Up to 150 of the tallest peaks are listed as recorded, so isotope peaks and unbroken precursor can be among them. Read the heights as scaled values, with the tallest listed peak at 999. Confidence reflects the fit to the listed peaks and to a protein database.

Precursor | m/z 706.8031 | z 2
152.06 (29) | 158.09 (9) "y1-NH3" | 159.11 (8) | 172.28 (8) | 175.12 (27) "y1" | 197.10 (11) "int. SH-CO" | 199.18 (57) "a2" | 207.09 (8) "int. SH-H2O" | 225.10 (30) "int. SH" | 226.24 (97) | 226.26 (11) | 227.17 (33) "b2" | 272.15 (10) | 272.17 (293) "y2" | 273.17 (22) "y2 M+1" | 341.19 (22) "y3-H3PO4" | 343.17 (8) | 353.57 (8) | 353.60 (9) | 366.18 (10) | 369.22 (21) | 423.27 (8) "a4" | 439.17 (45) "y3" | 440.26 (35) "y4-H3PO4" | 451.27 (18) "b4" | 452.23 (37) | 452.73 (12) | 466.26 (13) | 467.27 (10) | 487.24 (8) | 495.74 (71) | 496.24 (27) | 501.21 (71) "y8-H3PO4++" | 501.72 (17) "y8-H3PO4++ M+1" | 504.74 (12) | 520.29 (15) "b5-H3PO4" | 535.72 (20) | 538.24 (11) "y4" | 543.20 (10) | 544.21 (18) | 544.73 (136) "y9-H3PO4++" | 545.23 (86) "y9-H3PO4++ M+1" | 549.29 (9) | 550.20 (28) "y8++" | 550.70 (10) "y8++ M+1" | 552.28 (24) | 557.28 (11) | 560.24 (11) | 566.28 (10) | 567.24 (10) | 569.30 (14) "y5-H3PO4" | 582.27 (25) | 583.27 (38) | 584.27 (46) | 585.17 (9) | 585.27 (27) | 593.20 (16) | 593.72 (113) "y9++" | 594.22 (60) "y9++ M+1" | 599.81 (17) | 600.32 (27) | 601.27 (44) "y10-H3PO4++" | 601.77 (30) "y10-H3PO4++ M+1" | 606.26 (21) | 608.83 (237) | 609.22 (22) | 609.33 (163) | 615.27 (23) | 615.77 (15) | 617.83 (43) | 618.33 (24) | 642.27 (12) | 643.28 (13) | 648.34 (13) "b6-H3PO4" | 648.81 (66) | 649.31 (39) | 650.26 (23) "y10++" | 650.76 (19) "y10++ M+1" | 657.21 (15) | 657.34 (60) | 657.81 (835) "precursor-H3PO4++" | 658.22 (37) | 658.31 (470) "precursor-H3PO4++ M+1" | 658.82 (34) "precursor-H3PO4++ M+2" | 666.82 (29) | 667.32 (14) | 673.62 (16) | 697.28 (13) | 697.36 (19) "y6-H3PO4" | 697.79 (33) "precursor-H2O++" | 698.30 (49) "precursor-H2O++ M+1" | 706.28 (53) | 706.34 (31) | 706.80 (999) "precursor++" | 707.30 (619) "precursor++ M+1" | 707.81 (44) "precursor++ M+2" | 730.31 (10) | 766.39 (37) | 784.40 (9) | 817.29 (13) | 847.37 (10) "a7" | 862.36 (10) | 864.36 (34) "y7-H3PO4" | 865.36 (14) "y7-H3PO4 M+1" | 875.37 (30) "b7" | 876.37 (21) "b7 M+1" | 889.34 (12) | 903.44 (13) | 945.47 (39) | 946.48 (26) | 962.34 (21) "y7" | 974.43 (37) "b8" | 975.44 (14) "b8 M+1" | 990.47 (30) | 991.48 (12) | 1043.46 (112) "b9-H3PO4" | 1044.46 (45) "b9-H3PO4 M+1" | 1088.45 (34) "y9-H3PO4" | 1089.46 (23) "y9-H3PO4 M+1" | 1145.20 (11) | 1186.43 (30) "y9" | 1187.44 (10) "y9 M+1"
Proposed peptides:
  ILSHS(ph)QEVS(ph)PR 0.99
Theoretical neutral mass: 1411.5898 Da
Precursor mass error: +1.3 ppm
Matched intensity: 72%
Bonds covered: 8 of 10
Residues whose order the peaks leave open: S5-E7

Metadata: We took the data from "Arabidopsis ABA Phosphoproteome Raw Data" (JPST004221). Sample origin: Arabidopsis thaliana. Experimental condition: strain: Col-0; genotype: wild type; material: root; treatment: abscisic acid (ABA); dose: 50 µM; time: 0 min; extract: phosphopeptide enrichment (HAMMOC). The proteins were cleaved with trypsin. Setup: Q Exactive, HCD.